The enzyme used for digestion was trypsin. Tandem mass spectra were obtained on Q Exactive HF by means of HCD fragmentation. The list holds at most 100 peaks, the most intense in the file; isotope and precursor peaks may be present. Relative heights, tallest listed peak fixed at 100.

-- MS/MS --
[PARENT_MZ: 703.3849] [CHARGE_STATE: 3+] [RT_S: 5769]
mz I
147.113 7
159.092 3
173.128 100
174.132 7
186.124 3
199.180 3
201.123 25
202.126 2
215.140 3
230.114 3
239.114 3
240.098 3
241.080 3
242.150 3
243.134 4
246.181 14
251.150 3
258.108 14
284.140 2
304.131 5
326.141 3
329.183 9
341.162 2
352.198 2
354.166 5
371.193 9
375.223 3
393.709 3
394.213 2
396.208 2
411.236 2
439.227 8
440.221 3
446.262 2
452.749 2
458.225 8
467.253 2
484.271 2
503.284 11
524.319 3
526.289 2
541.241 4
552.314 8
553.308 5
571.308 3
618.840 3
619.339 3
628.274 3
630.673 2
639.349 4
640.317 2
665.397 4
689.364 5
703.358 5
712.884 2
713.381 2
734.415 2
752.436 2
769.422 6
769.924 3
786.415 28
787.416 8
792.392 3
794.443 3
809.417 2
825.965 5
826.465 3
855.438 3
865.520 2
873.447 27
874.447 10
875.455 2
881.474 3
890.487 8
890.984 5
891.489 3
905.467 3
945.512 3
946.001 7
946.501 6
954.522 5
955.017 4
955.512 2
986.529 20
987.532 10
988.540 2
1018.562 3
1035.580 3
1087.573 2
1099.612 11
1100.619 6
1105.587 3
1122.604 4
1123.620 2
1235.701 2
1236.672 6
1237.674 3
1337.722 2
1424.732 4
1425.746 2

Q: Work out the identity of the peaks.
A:
147.113  y1
246.181  y2
375.223  y3
446.262  y4
503.284  y5
689.364  y6
786.415  y7
393.709  y7++
873.447  y8
986.529  y9
1099.612  y10
1236.672  y11
618.840  y11++
1337.722  y12
712.884  y13++
769.422  y14++
825.965  y15++
890.487  y16++
954.522  y17++
201.123  b2
329.183  b3
458.225  b4
571.308  b5
1122.604  b10
1235.701  b11
881.474  y16-H2O++
945.512  y17-H2O++
946.001  y17-NH3++
855.438  b8-NH3
1105.587  b10-NH3
173.128  a2
215.140  internal-EL-CO
230.114  internal-QE-CO
239.114  internal-TH
240.098  internal-QE-H2O
242.150  internal-LQ
243.134  internal-EL
251.150  internal-HL
258.108  internal-QE
284.140  internal-PW
341.162  internal-PWG
352.198  internal-THL
371.193  internal-LQE
439.227  internal-LSTH
541.241  internal-PWGAE
159.092  W immonium
174.132  a2 isotope
202.126  b2 isotope
394.213  y7++ isotope
619.339  y11++ isotope
713.381  y13++ isotope
769.924  y14++ isotope
787.416  y7 isotope
826.465  y15++ isotope
874.447  y8 isotope
875.455  y8 2nd isotope
890.984  y16++ isotope
891.489  y16++ 2nd isotope
946.501  y17-NH3++ isotope
955.017  y17++ isotope
955.512  y17++ 2nd isotope
987.532  y9 isotope
988.540  y9 2nd isotope
1100.619  y10 isotope
1237.674  y11 isotope

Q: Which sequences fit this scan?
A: SLQELLSTHLLSPWGAEVK [very high]

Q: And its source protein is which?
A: Poly [ADP-ribose] polymerase 1 (PARP1, P18493), residues 470 to 488.

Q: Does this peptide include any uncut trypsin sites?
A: Missed sites: 0.

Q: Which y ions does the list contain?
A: y1, y2, y3, y4, y5, y6, y7, y8, y9, y10, y11, y12, y13, y14, y15, y16 and y17.

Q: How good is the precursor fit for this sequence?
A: The deviation from the calculated m/z of 703.3844 is +0.7 ppm.